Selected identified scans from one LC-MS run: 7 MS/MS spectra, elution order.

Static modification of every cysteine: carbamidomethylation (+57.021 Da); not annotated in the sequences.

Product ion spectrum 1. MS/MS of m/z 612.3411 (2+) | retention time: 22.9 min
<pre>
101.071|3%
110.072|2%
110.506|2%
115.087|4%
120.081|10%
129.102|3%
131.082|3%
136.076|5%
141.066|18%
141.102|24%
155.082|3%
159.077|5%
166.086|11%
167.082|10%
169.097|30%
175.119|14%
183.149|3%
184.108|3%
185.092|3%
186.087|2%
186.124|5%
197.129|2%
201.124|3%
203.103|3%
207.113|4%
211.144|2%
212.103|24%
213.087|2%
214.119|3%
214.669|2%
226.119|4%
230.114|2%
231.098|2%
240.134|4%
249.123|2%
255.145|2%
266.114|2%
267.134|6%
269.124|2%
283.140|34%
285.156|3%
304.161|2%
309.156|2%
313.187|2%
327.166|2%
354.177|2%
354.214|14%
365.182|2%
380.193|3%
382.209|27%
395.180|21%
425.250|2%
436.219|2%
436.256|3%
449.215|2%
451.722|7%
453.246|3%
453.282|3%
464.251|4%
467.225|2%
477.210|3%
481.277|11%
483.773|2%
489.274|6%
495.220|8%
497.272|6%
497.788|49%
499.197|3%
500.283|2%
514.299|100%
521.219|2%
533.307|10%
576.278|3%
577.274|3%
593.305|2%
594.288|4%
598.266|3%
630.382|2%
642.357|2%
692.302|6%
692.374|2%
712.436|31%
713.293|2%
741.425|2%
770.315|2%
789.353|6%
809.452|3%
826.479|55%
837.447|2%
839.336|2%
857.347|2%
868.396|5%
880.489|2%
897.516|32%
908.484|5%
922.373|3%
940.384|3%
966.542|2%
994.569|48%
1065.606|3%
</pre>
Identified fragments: 131.082 a2, 141.066 b2-H2O, 141.102 internal-AP-CO, 159.077 b2, 169.097 internal-AP, 175.119 y1, 183.149 internal-PL-CO, 186.087 internal-AN, 186.124 internal-NV-CO, 197.129 internal-VP, 211.144 internal-PL, 212.103 b3-H2O, 214.119 internal-NV, 230.114 b3, 240.134 internal-APA, 283.140 internal-PAN, 285.156 internal-ANV, 304.161 y2, 309.156 b4-H2O, 313.187 internal-NVV, 327.166 b4, 354.177 internal-APAN, 380.193 b5-H2O, 382.209 internal-PANV, 481.277 internal-PANVV, 489.274 y9-NH3^2, 495.220 b6-NH3, 497.272 y4-NH3, 497.788 y9^2, 514.299 y4, 533.307 y10^2, 593.305 b7-H2O, 594.288 b7-NH3, 692.374 b8-H2O, 712.436 y6, 809.452 y7-NH3, 826.479 y7, 880.489 y8-NH3, 897.516 y8, 994.569 y9, 1065.606 y10
Candidate sequences:
1. GTAPANVVPLER (99%)
Chemical formula: C53H90N16O17; Calculated monoisotopic mass: 1222.6670 Da; Matched intensity: 72%; Backbone bonds with an ion: 8 of 11; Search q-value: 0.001; Residues the ladder does not order: G1-T2, P9-L10

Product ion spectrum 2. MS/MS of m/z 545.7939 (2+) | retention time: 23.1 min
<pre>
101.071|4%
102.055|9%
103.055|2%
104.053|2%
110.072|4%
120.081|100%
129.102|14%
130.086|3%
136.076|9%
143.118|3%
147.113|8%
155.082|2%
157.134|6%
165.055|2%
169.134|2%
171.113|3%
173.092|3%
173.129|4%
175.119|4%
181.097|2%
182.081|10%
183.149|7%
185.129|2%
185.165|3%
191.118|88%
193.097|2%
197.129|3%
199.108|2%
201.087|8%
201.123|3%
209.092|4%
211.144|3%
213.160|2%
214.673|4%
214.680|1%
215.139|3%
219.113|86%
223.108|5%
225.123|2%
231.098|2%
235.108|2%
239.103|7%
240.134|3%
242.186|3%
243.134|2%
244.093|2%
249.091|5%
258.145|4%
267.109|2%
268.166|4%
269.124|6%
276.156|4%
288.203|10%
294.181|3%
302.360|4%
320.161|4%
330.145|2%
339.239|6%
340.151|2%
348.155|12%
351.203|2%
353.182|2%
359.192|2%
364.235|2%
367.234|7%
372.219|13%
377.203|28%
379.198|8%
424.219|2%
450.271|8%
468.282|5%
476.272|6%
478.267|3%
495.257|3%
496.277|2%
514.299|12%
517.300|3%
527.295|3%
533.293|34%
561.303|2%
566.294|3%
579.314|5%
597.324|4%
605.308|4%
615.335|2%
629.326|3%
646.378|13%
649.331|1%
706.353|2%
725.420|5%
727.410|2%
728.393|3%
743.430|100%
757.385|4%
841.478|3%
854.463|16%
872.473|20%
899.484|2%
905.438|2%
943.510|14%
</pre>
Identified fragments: 102.055 immonium E, 120.081 immonium F, 129.102 y1-H2O, 130.086 y1-NH3, 143.118 internal-LG-CO, 147.113 y1, 171.113 internal-LG, 173.092 internal-AE-CO, 173.129 internal-VT-CO, 183.149 internal-PL-CO, 191.118 a2, 201.087 internal-AE, 201.123 internal-VT, 211.144 internal-PL, 219.113 b2, 231.098 internal-TE, 258.145 y2-H2O, 268.166 internal-PLG, 276.156 y2, 320.161 a3, 330.145 b3-H2O, 348.155 b3, 359.192 y3-H2O, 367.234 internal-PLGV, 372.219 y7^2, 377.203 y3, 468.282 internal-PLGVT, 476.272 y4, 533.293 y5, 597.324 internal-PLGVTE, 646.378 y6, 725.420 y7-H2O, 743.430 y7, 854.463 y8-H2O, 872.473 y8, 943.510 y9
Candidate sequences:
1. FAEPLGVTEK (99%)
Chemical formula: C50H79N11O16; Calculated monoisotopic mass: 1089.5706 Da; Matched intensity: 74%; Backbone bonds with an ion: 9 of 9; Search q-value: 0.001; Residues the ladder does not order: none

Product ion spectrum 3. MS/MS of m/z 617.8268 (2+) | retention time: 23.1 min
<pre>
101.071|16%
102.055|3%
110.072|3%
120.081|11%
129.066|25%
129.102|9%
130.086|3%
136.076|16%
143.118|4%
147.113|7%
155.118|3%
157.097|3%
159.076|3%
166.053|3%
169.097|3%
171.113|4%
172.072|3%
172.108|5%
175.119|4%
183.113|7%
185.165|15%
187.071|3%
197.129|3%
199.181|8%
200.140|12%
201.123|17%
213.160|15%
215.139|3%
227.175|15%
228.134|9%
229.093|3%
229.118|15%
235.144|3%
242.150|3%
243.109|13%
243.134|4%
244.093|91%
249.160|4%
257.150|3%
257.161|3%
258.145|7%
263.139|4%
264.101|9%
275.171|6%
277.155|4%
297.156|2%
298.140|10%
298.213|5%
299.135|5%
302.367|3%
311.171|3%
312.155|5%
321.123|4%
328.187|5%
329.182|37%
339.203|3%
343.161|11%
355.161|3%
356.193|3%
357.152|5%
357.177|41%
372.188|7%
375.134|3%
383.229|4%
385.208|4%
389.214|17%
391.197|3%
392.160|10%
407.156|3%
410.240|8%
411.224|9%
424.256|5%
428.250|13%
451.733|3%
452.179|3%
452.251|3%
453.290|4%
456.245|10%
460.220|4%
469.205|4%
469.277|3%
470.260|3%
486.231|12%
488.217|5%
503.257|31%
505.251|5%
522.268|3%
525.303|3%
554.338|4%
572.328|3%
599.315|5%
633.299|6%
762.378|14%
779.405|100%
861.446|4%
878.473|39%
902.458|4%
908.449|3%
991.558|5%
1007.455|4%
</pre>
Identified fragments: 101.071 a2, 129.066 b2, 129.102 y1-H2O, 130.086 y1-NH3, 136.076 immonium Y, 147.113 y1, 159.076 internal-AD-CO, 185.165 internal-LV-CO, 187.071 internal-AD, 200.140 internal-LN-CO, 201.123 internal-DL-CO, 213.160 internal-LV, 228.134 internal-LN, 229.093 internal-NN, 229.118 internal-DL, 235.144 internal-VY-CO, 243.109 internal-NQ, 244.093 b3, 249.160 internal-YL-CO, 257.161 y2-H2O, 258.145 y2-NH3, 263.139 internal-VY, 275.171 y2, 277.155 internal-YL, 328.187 internal-DLV, 329.182 a4, 357.152 internal-NNQ, 357.177 b4, 372.188 y3-NH3, 389.214 y3, 391.197 internal-YLN, 428.250 a5, 456.245 b5, 486.231 y4-NH3, 503.257 y4, 599.315 y5-NH3, 762.378 y6-NH3, 779.405 y6, 861.446 y7-NH3, 878.473 y7, 991.558 y8
Candidate sequences:
1. GADLVYLNNQK (99%)
Chemical formula: C54H87N15O18; Calculated monoisotopic mass: 1233.6354 Da; Matched intensity: 70%; Backbone bonds with an ion: 8 of 10; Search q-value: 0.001; Residues the ladder does not order: G1-A2, Y6-L7

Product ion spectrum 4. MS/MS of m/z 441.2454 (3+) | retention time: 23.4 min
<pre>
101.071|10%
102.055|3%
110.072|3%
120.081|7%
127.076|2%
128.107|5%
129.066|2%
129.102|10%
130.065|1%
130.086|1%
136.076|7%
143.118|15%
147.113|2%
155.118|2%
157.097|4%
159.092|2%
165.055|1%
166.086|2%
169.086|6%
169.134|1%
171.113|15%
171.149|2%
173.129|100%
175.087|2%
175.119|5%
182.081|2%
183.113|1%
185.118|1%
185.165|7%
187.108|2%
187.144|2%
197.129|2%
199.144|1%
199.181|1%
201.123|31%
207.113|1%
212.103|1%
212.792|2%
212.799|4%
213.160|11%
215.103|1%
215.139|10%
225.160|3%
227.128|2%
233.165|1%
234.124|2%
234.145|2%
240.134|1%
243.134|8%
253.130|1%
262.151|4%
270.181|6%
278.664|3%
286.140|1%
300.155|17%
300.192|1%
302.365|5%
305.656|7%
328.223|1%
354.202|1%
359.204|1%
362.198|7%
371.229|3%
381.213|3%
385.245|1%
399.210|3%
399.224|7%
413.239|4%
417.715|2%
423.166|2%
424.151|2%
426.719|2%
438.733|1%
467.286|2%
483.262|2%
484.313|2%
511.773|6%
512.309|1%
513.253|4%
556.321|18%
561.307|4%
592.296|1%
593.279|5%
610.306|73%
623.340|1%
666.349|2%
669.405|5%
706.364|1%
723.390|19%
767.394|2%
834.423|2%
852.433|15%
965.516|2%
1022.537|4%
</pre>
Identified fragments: 102.055 immonium E, 110.072 immonium H, 129.102 internal-VG-CO, 143.118 internal-GL-CO, 157.097 internal-VG, 171.113 internal-GL, 171.149 internal-VV-CO, 173.129 a2, 175.119 y1, 183.113 b2-H2O, 199.144 internal-VV, 201.123 b2, 212.103 internal-PN, 215.139 internal-LE-CO, 243.134 internal-LE, 262.151 y2, 270.181 internal-VGL, 300.155 internal-GLE, 300.192 b3, 305.656 y5^2, 362.198 y6^2, 399.210 y3, 399.224 internal-VGLE, 413.239 internal-GLEL, 417.715 y7-H2O^2, 426.719 y7^2, 483.262 y8^2, 511.773 y9^2, 513.253 y4, 561.307 y10^2, 592.296 y5-H2O, 593.279 y5-NH3, 610.306 y5, 706.364 y6-NH3, 723.390 y6, 834.423 y7-H2O, 852.433 y7, 965.516 y8, 1022.537 y9
Candidate sequences:
1. TVVGLELPNHSR (99%)
Chemical formula: C57H96N18O18; Calculated monoisotopic mass: 1320.7150 Da; Matched intensity: 72%; Backbone bonds with an ion: 10 of 11; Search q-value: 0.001; Residues the ladder does not order: T1-V2

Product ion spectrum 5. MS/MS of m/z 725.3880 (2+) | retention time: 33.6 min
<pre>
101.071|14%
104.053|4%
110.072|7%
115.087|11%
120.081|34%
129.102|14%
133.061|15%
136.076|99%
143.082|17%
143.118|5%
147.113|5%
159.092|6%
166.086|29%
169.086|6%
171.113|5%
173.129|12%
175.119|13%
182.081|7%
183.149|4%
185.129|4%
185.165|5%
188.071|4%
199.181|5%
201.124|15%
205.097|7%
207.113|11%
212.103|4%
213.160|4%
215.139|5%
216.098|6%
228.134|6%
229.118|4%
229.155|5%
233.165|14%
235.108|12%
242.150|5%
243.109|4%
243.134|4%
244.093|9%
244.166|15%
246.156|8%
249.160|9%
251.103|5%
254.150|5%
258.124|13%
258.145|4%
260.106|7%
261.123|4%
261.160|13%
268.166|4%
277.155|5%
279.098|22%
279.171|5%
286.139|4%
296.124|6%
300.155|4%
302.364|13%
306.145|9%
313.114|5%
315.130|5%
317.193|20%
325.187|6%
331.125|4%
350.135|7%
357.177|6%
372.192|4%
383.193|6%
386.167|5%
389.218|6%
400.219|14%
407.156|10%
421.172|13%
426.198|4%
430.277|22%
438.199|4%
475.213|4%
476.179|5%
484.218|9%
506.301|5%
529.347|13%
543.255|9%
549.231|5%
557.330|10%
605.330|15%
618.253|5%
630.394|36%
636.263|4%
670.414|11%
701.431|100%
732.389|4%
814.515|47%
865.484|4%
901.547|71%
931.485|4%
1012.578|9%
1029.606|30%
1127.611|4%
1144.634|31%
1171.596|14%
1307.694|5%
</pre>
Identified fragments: 101.071 immonium Q, 115.087 a2, 136.076 immonium Y, 143.082 b2, 173.129 internal-SI-CO, 175.119 y1, 185.129 internal-IA, 185.165 internal-VI-CO, 201.124 internal-SI, 207.113 internal-AY-CO, 213.160 internal-VI, 216.098 internal-QS, 235.108 internal-AY, 244.093 internal-DQ, 246.156 y2, 251.103 internal-YD-CO, 279.098 internal-YD, 306.145 b3, 313.114 internal-DQS-H2O, 317.193 y3, 331.125 internal-DQS, 350.135 internal-AYD, 400.219 internal-QSIA, 407.156 internal-YDQ, 421.172 b4, 430.277 y4, 506.301 y10-H2O^2, 529.347 y5, 549.231 b5, 618.253 b6-H2O, 630.394 y6, 636.263 b6, 701.431 y7, 814.515 y8, 901.547 y9, 1012.578 y10-NH3, 1029.606 y10, 1127.611 y11-NH3, 1144.634 y11, 1307.694 y12
Candidate sequences:
1. AAYDQSIATVIAAR (99%)
Chemical formula: C63H104N18O21; Calculated monoisotopic mass: 1448.7623 Da; Matched intensity: 62%; Backbone bonds with an ion: 12 of 13; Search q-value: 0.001; Residues the ladder does not order: none

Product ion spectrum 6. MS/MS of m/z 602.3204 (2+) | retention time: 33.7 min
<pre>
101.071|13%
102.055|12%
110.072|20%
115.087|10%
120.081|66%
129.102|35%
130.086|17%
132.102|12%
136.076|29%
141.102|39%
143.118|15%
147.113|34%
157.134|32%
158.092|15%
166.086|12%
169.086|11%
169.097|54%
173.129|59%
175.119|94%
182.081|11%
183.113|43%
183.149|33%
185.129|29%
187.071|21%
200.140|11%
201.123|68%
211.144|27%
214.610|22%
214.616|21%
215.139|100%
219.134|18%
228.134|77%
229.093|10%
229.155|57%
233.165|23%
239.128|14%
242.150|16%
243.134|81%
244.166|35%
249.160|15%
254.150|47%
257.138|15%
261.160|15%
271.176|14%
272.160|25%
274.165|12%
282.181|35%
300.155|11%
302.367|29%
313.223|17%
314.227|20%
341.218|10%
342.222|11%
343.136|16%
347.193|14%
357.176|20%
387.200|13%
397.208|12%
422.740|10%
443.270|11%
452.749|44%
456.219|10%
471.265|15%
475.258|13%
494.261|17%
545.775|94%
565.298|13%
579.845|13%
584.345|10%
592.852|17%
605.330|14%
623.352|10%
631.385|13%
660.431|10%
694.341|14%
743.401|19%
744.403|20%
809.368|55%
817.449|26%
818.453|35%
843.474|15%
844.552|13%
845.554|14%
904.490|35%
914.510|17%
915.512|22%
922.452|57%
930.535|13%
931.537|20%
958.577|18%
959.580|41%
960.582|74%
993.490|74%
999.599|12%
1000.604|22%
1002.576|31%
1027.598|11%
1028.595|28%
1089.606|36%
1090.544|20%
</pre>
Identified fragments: 102.055 immonium E, 120.081 immonium F, 129.102 y1-H2O, 130.086 y1-NH3, 147.113 y1, 183.149 a2, 211.144 b2, 282.181 b3, 300.155 internal-ALD, 347.193 y3, 397.208 internal-PALD, 494.261 y4, 545.775 y10^2, 565.298 y5, 694.341 y6, 809.368 y7, 922.452 y8, 993.490 y9, 1090.544 y10
Candidate sequences:
1. LPALDEAFAEK (98%)
Chemical formula: C55H86N12O18; Calculated monoisotopic mass: 1202.6183 Da; Matched intensity: 24%; Backbone bonds with an ion: 9 of 10; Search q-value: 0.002; Organism: Legionella pneumophila; Residues the ladder does not order: A9-E10

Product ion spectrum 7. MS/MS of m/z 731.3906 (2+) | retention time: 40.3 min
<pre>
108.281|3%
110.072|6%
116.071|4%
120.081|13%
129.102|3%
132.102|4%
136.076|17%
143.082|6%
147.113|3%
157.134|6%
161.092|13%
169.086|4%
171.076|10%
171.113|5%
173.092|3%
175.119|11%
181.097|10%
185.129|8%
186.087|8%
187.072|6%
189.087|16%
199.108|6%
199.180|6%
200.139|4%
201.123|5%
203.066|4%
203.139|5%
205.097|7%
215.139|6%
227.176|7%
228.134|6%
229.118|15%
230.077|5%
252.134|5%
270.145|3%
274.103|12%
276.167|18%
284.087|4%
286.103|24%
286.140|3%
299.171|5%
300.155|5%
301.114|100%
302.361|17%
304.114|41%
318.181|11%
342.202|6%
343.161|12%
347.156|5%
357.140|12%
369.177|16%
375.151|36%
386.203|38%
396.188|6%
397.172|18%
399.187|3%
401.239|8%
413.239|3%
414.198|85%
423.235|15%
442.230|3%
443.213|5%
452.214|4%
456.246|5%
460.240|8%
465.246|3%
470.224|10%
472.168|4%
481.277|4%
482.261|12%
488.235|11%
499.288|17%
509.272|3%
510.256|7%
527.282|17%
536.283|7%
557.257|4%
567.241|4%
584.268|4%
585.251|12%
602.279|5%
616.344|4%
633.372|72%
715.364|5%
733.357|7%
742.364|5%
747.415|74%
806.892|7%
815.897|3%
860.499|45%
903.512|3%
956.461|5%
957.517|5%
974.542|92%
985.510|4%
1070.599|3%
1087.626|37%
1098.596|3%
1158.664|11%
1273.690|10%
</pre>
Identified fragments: 120.081 immonium F, 157.134 internal-AL-CO, 161.092 a2, 171.076 b2-H2O, 175.119 y1, 185.129 internal-AL, 187.072 internal-DA, 189.087 b2, 200.139 internal-LN-CO, 203.066 internal-SD, 228.134 internal-LN, 274.103 internal-SDA, 276.167 y2, 286.103 b3-H2O, 299.171 internal-ALN, 300.155 internal-DAL, 304.114 b3, 347.156 a4, 357.140 b4-H2O, 375.151 b4, 414.198 internal-DALN, 423.235 y3, 460.240 a5, 470.224 b5-H2O, 488.235 b5, 584.268 b6-H2O, 585.251 b6-NH3, 602.279 b6, 616.344 y5-NH3, 633.372 y5, 715.364 b7, 747.415 y6, 860.499 y7, 957.517 y8-NH3, 974.542 y8, 1070.599 y9-NH3, 1087.626 y9, 1158.664 y10, 1273.690 y11
Candidate sequences:
1. TSDALNLNPLFTR (99%)
Chemical formula: C64H104N18O21; Calculated monoisotopic mass: 1460.7623 Da; Matched intensity: 59%; Backbone bonds with an ion: 10 of 12; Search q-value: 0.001; Residues the ladder does not order: T1-S2, P9-L10

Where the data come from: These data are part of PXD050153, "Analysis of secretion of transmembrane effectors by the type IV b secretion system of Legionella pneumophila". The biological material was derived from Legionella pneumophila. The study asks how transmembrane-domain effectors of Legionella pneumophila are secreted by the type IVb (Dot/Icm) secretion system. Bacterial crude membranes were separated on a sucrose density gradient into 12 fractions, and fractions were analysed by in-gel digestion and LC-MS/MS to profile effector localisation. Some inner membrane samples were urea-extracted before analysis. Proteins were proteolysed with trypsin. The mass spectrometer used was Q Exactive, with HCD as the fragmentation method.